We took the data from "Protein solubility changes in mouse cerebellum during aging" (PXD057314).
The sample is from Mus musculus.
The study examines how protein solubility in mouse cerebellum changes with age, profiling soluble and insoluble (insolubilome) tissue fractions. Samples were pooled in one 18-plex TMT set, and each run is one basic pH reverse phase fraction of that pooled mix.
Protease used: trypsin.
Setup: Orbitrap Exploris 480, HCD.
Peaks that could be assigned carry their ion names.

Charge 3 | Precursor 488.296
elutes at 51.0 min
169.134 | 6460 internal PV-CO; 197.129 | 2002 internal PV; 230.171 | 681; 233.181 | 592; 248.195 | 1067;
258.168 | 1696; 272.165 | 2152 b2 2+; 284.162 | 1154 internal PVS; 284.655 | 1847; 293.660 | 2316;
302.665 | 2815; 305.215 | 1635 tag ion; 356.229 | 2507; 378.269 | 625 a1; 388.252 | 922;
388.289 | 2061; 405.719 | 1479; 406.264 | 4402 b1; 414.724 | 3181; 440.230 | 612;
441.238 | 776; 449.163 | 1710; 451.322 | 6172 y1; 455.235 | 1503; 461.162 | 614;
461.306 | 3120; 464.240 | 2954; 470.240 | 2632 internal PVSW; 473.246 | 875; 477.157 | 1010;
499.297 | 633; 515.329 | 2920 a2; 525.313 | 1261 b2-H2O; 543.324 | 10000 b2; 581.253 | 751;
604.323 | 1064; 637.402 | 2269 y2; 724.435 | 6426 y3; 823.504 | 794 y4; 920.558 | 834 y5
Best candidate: (+304.21)-THPVSWK(+304.21), probability 99%
PTMs: a TMTpro tag on the N-terminus and a TMTpro tag on K7 | Calculated monoisotopic mass: 1461.8589 Da | Cleavages seen: 6 of 6 | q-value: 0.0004 | Residues the ladder does not order: none